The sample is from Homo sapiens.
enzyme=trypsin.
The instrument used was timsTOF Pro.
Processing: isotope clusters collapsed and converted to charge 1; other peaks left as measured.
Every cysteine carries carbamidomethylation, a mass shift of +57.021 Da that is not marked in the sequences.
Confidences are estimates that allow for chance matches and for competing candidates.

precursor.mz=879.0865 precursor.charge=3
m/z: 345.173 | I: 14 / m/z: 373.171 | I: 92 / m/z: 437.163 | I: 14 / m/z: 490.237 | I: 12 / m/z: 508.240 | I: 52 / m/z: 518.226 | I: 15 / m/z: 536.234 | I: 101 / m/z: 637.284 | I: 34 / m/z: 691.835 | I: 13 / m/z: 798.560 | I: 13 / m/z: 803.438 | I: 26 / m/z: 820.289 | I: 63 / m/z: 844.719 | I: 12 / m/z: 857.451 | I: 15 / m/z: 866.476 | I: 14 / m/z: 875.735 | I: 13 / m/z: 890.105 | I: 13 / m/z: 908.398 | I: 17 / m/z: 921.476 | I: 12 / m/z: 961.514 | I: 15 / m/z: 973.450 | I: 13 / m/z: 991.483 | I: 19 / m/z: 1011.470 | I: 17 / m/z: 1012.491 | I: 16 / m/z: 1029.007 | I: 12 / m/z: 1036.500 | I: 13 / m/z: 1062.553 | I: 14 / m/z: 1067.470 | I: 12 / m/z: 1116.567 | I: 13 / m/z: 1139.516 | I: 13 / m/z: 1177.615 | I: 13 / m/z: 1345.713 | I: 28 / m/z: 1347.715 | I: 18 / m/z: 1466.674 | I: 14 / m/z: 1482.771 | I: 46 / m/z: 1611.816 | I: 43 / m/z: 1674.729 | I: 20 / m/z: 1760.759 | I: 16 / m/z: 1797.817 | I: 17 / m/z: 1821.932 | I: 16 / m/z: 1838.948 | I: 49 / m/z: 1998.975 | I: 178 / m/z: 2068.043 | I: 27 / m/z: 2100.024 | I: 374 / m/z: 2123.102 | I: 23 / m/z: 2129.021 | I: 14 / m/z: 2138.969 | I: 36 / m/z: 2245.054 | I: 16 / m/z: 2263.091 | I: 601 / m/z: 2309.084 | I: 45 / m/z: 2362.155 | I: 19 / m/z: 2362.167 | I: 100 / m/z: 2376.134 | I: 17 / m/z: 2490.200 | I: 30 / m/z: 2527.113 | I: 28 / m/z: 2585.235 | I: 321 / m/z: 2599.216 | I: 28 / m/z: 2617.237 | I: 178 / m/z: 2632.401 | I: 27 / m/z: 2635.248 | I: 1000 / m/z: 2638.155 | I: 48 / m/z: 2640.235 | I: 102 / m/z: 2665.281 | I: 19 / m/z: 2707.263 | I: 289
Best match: SGEVYTCQVEHPSVTSALTVEWR (almost certain)
PTMs: only the fixed ones; Formula: C114H175N31O39S; Precursor mass error: -0.3 ppm; Share of listed intensity explained: 63%; Bonds covered: 13 of 22; Protein match: HLA class II histocompatibility antigen, DR beta 3 chain (HLA-DRB3, P79483); Residues whose order the peaks leave open: S1-E3, Q8-V9, P12-V14, S16-A17, T19-V20, E21-R23
Assigned peaks:
  490.237 y3
  803.438 y6
  961.514 y8
  1062.553 y9
  1345.713 y12
  1482.771 y13
  1611.816 y14
  1838.948 y16
  1998.975 y17
  2100.024 y18
  2263.091 y19
  2362.155 y20
  373.171 b4
  536.234 b5
  637.284 b6
  1674.729 b15
  973.450 b18++
  857.451 y7-NH3
  1821.932 y16-NH3
  991.483 y17-NH3++
  2245.054 y19-H2O
  518.226 b5-H2O
  908.398 b17-NH3++
  508.240 a5
  2635.248 precursor